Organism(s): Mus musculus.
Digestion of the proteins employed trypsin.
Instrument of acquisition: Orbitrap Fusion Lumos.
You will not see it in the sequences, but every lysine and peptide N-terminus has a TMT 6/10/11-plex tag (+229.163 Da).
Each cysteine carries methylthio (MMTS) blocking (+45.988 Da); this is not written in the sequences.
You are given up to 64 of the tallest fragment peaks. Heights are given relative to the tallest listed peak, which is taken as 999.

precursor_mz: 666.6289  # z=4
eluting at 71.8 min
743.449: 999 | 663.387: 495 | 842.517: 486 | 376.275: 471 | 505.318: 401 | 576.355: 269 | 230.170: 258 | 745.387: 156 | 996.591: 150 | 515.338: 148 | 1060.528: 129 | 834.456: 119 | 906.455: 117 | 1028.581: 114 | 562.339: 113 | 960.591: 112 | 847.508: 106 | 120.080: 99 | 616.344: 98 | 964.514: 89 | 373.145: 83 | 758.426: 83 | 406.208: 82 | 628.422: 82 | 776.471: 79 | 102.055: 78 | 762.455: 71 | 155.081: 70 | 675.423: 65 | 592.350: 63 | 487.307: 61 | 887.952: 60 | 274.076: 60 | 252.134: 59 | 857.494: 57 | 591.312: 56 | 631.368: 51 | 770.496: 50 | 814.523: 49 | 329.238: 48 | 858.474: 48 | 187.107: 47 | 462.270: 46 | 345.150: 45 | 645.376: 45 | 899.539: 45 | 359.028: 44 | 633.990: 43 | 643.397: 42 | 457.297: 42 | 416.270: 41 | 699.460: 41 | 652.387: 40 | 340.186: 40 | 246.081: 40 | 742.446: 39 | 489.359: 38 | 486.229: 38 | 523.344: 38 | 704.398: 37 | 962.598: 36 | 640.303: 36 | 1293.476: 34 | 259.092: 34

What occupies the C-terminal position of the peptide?
K, lysine.

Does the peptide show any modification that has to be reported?
Yes, it bears deamidation on N17.

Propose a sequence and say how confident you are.
VSVLDVPGPPGPIEISN[+0.9840]VSAEK
Probability correct: 90%

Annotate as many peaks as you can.
376.275 → y1
505.318 → y2
576.355 → y3
663.387 → y4
762.455 → y5
964.514 → y7
834.456 → y14^2
329.238 → b1
416.270 → b2
515.338 → b3
628.422 → b4
743.449 → b5
842.517 → b6
996.591 → b8
487.307 → y2-H2O
645.376 → y4-H2O
814.523 → a6
155.081 → int PG
187.107 → int SV
252.134 → int PGP
340.186 → int PIE
406.208 → int PGPPG
462.270 → int PPGPI
591.312 → int PPGPIE
102.055 → E immonium
230.170 → intact tag

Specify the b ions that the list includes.
b1, b2, b3, b4, b5, b6 and b8.

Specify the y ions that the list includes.
y1, y2, y3, y4, y5, y7 and y14.

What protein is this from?
Titin (Ttn, A2ASS6), residues 22256 to 22277.